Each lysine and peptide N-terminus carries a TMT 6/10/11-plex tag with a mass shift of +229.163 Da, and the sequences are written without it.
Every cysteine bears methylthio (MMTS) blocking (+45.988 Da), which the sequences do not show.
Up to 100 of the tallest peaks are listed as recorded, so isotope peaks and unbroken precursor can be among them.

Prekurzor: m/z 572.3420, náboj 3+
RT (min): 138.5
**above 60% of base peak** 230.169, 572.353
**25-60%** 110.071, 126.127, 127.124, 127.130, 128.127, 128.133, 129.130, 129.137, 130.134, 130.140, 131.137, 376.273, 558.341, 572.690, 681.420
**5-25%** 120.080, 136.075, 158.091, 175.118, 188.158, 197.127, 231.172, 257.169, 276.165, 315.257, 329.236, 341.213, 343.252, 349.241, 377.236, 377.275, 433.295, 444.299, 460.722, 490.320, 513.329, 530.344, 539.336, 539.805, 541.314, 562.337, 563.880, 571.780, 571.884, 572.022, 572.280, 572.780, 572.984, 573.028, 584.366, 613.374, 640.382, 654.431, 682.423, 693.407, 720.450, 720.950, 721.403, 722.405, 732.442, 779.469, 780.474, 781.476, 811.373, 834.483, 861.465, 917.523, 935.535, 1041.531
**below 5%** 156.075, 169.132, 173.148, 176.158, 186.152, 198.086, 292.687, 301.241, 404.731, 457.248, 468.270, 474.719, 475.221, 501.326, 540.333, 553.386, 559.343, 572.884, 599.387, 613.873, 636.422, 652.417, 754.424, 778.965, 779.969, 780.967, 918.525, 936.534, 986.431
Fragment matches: y1 (376.273), y2 (513.329), y2^2 (257.169), y3 (584.366), y3^2 (292.687), y4 (681.420), y4^2 (341.213), b1 (343.252), b2 (444.299), b3 (558.341), b4 (721.403), b5 (834.483), b6 (935.535), b3-H2O (540.333), b3-NH3 (541.314), b6-H2O (917.523), a1 (315.257), a3 (530.344), a4 (693.407), VP-CO internal (169.132), VP internal (197.127), Imm-H (110.071), Imm-Y (136.075), tag ion (230.169), reporter (126.127), reporter (127.124), reporter (127.130), reporter (128.127), reporter (128.133), reporter (129.130), reporter (129.137), reporter (130.134), reporter (130.140), reporter (131.137), tag ion+i (231.172), y1+i (377.275), b3+i (559.343), y4+i (682.423), b4+i (722.405), b6-H2O+i (918.525), b6+i (936.534)
Rank 1: ITNYLTVPAHK (0.99)
PTMs: only the fixed ones | Measured neutral mass: 1714.004 Da | Residues whose order the peaks leave open: none

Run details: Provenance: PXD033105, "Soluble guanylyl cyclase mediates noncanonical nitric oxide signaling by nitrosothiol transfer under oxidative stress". The study's record names Mus musculus and Rattus norvegicus. Proteolysis was carried out with trypsin. Acquisition was done on Q Exactive HF.